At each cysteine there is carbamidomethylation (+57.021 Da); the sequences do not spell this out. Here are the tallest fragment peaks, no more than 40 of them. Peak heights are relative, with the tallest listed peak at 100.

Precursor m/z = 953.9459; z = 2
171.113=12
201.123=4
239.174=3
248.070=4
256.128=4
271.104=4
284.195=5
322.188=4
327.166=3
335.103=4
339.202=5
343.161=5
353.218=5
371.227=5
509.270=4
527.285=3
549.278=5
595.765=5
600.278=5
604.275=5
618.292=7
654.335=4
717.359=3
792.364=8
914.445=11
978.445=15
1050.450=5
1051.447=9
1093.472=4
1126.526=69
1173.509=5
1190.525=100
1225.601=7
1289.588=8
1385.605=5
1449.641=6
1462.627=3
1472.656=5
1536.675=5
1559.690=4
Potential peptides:
  VALSSCVPDWNELM(ox)NR (99%)
Modifications: oxidation on M14
Share of listed intensity explained: 82%
Bonds covered: 10 of 15
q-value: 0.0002
Peak assignments: y4 at 549.28, y6 at 792.36, y7 at 978.45, y8 at 1093.47, y9 at 1190.53, y9^2 at 595.77, y10 at 1289.59, y11 at 1449.64, y12 at 1536.68, b2 at 171.11, b3 at 284.20, b4 at 371.23, b6 at 618.29, b7 at 717.36, y7-CH4SO at 914.45, y9-CH4SO at 1126.53, y9-NH3 at 1173.51, y10-CH4SO at 1225.60, y12-CH4SO at 1472.66, y13-CH4SO at 1559.69, b4-H2O at 353.22, b6-H2O at 600.28, int(LS) at 201.12, int(SC) at 248.07, int(SSC) at 335.10

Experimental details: The peptide ions were fragmented by HCD; the mass spectrometer was Orbitrap Fusion ETD. Origin: chemical peptide synthesis.